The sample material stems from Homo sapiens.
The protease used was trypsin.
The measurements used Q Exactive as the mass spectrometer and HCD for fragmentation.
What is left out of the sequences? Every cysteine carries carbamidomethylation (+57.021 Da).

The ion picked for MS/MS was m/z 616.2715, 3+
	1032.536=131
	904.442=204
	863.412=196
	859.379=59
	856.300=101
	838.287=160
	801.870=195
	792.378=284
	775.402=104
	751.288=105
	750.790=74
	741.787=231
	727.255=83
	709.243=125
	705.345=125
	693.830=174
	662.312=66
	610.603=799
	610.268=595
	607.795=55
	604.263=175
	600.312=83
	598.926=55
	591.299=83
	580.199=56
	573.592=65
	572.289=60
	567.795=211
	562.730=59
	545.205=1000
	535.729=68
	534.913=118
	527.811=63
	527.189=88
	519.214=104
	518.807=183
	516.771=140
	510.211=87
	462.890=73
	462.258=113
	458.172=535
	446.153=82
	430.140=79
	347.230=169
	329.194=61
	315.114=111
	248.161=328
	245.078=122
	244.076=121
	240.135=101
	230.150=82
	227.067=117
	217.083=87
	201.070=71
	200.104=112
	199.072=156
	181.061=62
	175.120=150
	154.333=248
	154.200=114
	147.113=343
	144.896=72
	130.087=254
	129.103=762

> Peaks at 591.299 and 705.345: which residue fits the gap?
A difference of 114.046 is observed; it matches asparagine (N), residue mass 114.043.

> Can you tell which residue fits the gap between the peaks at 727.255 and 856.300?
For a gap of 129.045, the match is glutamate (E), with residue mass 129.043.

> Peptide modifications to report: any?
None.

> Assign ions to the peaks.
y1 +K: 147.113
y2 +T: 248.161
y3 +V: 347.230
y4 +D: 462.258
y5 +E: 591.299
y6 +N: 705.345
y7 +S: 792.378
y8 +A: 863.412
y12 2+: 693.830
y14 2+ +TD: 801.870
y14 3+: 534.913
y15 2+ +D: 859.379
b2 +ED: 245.078
b6: 727.255
b7 +E: 856.300
b13 2+: 750.790
y1-H2O: 129.103
y1-NH3: 130.087
y2-H2O: 230.150
b2-H2O: 227.067
b5-H2O: 580.199
b6-H2O: 709.243
b7-H2O: 838.287
b9-H2O 2+: 519.214
b10-H2O 2+: 562.730
b13-H2O 2+: 741.787
a2: 217.083
parent-H2O 3+: 610.268
parent-NH3 3+: 610.603
int(SNED): 446.153
b13 2+ 13C: 751.288

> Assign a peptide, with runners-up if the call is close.
EDTDHEEKASNEDVTK - 0.99